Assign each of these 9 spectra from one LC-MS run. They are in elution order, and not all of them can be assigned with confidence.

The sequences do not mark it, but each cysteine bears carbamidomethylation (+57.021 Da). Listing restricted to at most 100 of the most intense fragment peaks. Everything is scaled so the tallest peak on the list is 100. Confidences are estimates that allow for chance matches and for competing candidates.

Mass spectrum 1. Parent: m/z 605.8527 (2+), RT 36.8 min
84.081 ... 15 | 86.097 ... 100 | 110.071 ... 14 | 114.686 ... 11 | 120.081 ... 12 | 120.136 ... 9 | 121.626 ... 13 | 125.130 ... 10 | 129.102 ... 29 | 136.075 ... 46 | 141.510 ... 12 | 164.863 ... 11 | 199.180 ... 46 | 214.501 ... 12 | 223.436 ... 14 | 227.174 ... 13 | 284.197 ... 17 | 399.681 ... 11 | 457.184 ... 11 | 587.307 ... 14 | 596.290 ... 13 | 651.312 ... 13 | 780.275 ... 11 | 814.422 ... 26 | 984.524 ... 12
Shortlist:
- LLGLGGAVVM(ox)HK (prob. 90%)
Calculated monoisotopic mass: 1209.6904 Da; Observed mass: 1209.691 Da; Order taken from the database: G5-K12
Ions assigned: y8 at 814.42; y10 +GL at 984.52; b2 +LL at 227.17; b3 +G at 284.20; y1-H2O at 129.10; a2 at 199.18; immonium K-NH3 at 84.08; immonium L/I at 86.10; immonium H at 110.07

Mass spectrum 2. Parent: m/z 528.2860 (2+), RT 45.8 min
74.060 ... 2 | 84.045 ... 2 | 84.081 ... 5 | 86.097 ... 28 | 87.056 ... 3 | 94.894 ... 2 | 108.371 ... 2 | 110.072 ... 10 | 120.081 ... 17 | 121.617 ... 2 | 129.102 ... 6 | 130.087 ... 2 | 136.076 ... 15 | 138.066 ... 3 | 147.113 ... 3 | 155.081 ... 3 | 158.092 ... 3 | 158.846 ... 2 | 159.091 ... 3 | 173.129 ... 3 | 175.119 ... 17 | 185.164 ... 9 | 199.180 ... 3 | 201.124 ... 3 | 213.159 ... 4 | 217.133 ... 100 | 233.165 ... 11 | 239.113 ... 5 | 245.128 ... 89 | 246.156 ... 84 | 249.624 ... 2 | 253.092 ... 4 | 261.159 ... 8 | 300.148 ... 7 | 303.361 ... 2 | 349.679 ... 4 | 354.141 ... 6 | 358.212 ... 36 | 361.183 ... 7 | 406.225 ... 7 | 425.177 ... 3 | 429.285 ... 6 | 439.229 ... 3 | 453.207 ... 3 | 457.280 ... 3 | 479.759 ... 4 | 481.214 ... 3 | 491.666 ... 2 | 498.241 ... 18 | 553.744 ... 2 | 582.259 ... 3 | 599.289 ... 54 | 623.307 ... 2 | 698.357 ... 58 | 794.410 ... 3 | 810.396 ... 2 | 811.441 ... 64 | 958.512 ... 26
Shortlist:
- FAHVGSVPNK (prob. 75%)
Observed mass: 1054.557 Da
Ions assigned: y1 +K at 147.11; y2 +N at 261.16; y3 +P at 358.21; y4 +V at 457.28; b6 at 599.29; b6(2+) at 300.15; b7 +V at 698.36; b7(2+) at 349.68; y1-H2O at 129.10; y1-NH3 at 130.09; immonium K-NH3 at 84.08; immonium N at 87.06; immonium H at 110.07; immonium F at 120.08

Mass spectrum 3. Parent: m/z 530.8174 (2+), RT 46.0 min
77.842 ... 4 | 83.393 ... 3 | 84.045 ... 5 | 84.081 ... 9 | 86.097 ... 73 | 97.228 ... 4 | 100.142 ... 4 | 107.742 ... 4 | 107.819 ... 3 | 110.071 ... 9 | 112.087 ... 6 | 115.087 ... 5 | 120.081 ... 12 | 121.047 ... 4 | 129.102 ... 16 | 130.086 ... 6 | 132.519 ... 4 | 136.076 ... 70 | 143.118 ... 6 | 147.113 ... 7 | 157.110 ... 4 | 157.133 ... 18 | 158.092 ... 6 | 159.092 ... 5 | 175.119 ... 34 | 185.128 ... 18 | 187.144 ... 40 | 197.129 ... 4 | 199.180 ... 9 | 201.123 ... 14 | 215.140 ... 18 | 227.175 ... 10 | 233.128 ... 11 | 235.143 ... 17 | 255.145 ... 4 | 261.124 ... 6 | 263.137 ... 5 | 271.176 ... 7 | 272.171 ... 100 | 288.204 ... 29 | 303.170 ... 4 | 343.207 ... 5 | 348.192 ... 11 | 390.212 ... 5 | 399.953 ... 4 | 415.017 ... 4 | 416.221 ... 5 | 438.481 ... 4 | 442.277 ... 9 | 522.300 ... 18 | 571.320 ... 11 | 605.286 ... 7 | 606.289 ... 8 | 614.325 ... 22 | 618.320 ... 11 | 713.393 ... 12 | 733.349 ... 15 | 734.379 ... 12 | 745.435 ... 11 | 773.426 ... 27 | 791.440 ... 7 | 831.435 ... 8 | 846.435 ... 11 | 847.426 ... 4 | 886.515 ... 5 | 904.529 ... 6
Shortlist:
- RLGGLFELR (prob. 95%)
Calculated monoisotopic mass: 1059.6189 Da; Observed mass: 1059.620 Da; Order taken from the database: G3-E7
Ions assigned: y1 +R at 175.12; y2 +L at 288.20; y7 at 791.44; y8 +L at 904.53; b7 at 773.43; b8 +L at 886.52; y1-H2O at 157.11; y1-NH3 at 158.09; y2-NH3 at 271.18; a7 at 745.44; precursor-NH3(2+) at 522.30; immonium E-H2O at 84.05; immonium L/I at 86.10; immonium R-NH3 at 112.09; immonium F at 120.08
Looks chimeric with: DLPYEVAPR, 2+, precursor 530.28. Ions: y2 at 272.17; y3 at 343.21; y4 at 442.28; y5 at 571.32; y6 at 734.38; y7 at 831.44

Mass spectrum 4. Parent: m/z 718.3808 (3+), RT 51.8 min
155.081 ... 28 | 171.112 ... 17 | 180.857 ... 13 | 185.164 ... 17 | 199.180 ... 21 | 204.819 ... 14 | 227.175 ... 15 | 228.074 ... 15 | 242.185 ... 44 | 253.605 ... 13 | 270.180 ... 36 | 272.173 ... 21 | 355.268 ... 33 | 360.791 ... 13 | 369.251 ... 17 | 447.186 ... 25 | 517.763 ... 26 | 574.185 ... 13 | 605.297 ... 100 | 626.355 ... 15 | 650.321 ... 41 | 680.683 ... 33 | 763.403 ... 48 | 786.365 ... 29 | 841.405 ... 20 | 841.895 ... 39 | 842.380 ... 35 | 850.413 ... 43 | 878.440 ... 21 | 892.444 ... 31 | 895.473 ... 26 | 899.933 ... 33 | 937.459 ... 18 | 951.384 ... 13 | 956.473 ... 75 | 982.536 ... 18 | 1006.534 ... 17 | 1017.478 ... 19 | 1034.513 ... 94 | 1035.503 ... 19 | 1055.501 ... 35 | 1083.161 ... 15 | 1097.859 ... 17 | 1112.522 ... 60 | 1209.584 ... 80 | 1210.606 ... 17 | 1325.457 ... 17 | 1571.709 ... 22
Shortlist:
- IKLVQGDLDHPSEIFENAK (prob. 90%)
Calculated monoisotopic mass: 2152.1164 Da; Observed mass: 2152.121 Da; Order taken from the database: V4-Q5, G6-H10, S12-K19
Ions assigned: y8 at 937.46; y9 +P at 1034.51; y9(2+) at 517.76; y14 at 1571.71; y14(2+) at 786.37; y16(2+) +VQ at 899.93; y17(2+) +L at 956.47; y18(3+) +K at 680.68; b2 +IK at 242.19; b3 +L at 355.27; y9-NH3 at 1017.48; y15-H2O(2+) at 841.41; y15-NH3(2+) at 841.90
Looks chimeric with: ILPGYEISQYPR, 2+, precursor 718.38. Ions: b2 at 227.18; y2 at 272.17; y5 at 650.32; y6 at 763.40; y7 at 892.44; y10 at 1209.58

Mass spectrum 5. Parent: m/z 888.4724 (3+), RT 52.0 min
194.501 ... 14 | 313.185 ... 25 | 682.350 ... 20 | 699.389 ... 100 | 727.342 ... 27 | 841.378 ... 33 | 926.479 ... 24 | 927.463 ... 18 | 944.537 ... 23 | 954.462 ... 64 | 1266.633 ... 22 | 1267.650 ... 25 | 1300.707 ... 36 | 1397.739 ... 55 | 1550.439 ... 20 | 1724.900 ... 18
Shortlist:
- LAEEHFGGLPSKPPTSAALALTAEQK (prob. 60%)
Observed mass: 2662.395 Da
Ions assigned: y9 at 944.54; y13 at 1300.71; y14 +P at 1397.74; y14(2+) at 699.39; b6 at 727.34; b8 +GG at 841.38; b9 +L at 954.46; b12 +PSK at 1266.63; b13(2+) +P at 682.35; internal PSK at 313.19

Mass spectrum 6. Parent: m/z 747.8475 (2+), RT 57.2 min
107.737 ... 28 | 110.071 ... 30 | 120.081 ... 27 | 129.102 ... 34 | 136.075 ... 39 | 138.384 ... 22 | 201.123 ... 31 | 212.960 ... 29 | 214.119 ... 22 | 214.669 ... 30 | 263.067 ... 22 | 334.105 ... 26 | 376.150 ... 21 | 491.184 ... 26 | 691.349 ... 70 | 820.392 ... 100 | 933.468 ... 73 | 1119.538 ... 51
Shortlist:
- DLM(ox)DAIEAGQYPR (prob. 90%)
Calculated monoisotopic mass: 1493.6820 Da; Observed mass: 1493.680 Da; Order taken from the database: D1-M3, A8-R13
Ions assigned: y6 at 691.35; y7 +E at 820.39; y8 +I at 933.47; y10 +DA at 1119.54; b3 +DLM(ox) at 376.15; b4 +D at 491.18; a2 at 201.12; internal M(ox)D at 263.07; internal M(ox)DA at 334.11; immonium Y at 136.08

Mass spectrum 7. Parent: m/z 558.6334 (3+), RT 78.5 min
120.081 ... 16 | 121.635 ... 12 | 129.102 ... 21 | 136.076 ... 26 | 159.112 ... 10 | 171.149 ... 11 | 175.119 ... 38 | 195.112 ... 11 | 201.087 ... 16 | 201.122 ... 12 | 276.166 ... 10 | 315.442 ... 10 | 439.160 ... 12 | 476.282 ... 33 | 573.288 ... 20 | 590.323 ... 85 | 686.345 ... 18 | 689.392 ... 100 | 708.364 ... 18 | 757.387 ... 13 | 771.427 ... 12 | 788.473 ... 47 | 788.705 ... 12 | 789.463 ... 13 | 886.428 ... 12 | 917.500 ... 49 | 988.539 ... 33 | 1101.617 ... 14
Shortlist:
- VSGGNSALAEVVNSLTR (prob. 99%)
Calculated monoisotopic mass: 1672.8744 Da; Observed mass: 1672.878 Da; Order taken from the database: V1-A7, S14-L15
Ions assigned: y1 +R at 175.12; y2 +T at 276.17; y4 +SL at 476.28; y5 +N at 590.32; y6 +V at 689.39; y8 +EV at 917.50; y9 +A at 988.54; y10 +L at 1101.62; b8 at 686.35; b9 +A at 757.39; b10 +E at 886.43; y7-NH3 at 771.43; a2 at 159.11; internal AE at 201.09; internal SL at 201.12

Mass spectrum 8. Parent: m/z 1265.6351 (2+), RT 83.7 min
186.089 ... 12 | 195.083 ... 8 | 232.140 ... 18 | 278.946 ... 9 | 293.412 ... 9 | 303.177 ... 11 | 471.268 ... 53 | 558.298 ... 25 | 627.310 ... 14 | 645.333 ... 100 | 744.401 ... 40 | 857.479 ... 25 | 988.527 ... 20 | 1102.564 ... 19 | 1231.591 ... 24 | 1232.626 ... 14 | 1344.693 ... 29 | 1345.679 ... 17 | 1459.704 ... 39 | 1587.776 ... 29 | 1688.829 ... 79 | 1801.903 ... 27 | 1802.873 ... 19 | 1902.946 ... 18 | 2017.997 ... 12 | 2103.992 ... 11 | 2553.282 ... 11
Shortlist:
- GQLGASNTITQDLENMLVSSPAAGR (prob. 99%)
Calculated monoisotopic mass: 2529.2493 Da; Observed mass: 2529.256 Da; Order taken from the database: G1-Q2, L3-A5, S6-N7, P21-A22, G24-R25
Ions assigned: y2 +GR at 232.14; y3 +A at 303.18; y5 +PA at 471.27; y6 +S at 558.30; y7 +S at 645.33; y8 +V at 744.40; y9 +L at 857.48; y10 +M at 988.53; y11 +N at 1102.56; y12 +E at 1231.59; y13 +L at 1344.69; y14 +D at 1459.70; y15 +Q at 1587.78; y16 +T at 1688.83; y17 +I at 1801.90; y18 +T at 1902.95; y20 +SN at 2103.99; b2 +GQ at 186.09; y7-H2O at 627.31

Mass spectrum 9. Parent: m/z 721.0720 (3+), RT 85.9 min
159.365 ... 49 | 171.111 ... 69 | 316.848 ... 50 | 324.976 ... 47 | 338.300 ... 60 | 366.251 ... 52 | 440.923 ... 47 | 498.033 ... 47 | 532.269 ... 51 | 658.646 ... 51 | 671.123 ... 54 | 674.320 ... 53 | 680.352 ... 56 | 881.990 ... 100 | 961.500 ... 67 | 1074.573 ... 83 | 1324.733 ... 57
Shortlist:
- GLLDPLEVHLLDFPNISIR (prob. 90%)
Calculated monoisotopic mass: 2160.1943 Da; Observed mass: 2160.194 Da; Order taken from the database: G1-L2, L3-D4, P5-V8, H9-L10, D12-R19
Ions assigned: y8 at 961.50; y9 +L at 1074.57; y11 +HL at 1324.73; y15(2+) at 881.99; b2 +GL at 171.11

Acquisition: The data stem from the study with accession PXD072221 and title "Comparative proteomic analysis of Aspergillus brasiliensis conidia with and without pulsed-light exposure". Species sampled: Aspergillus brasiliensis CBS 101740. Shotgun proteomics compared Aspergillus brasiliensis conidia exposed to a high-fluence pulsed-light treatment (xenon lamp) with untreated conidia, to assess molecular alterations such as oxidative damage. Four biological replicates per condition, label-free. Sample details: strain: CBS 101740; material: conidia; treatment: pulsed light; dose: 1.24 J/cm2. The enzyme used for digestion was trypsin. Data were collected on Q Exactive HF.